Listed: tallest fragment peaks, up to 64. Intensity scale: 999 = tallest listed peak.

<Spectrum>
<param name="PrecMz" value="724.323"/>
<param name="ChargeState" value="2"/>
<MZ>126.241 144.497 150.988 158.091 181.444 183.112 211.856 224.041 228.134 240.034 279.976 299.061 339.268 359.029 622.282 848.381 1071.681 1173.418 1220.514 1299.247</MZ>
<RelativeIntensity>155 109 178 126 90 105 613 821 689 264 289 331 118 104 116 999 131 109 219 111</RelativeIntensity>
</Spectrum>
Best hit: INADGEPEEGMASK, 60%
Measured neutral mass: 1446.631 Da
Ions assigned: 622.282 is y6 | 848.381 is y8 | 1220.514 is y12 | 228.134 is b2

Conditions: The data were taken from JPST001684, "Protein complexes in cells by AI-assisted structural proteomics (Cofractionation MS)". This one is from Bacillus subtilis subsp. subtilis str. 168. The sample: strain: 168. Proteins were digested with trypsin. MS/MS acquired on Q Exactive.